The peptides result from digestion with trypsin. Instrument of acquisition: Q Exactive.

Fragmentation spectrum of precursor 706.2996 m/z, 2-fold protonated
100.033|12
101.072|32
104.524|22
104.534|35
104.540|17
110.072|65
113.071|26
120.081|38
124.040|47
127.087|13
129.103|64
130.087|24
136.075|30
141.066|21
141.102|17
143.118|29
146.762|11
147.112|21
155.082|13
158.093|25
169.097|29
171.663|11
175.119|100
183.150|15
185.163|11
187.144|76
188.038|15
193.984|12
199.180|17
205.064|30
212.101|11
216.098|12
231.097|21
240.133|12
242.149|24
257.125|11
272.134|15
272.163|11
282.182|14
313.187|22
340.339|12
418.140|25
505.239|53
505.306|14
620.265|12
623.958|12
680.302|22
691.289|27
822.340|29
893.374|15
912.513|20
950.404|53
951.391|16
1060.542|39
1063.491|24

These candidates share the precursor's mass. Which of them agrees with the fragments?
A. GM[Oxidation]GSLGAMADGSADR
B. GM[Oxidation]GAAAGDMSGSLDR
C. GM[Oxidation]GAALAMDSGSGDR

Candidate A: GM[Oxidation]GSLGAMADGSADR. Matched b and y ions: 9 for A, 2 for B and 2 for C.

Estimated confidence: high, 99%
Ions assigned: y1 (175.119) | y5 (505.239) | y10 (950.404) | b2 (205.064) | y8 (822.340) | y7 (691.289) | y1-NH3 (158.093) | int LGA (242.149) | y11 (1063.491) | b2-CH4SO (141.066) | y9 (893.374) | y2-H2O (272.134) | int GSA (216.098) | y6 (620.265)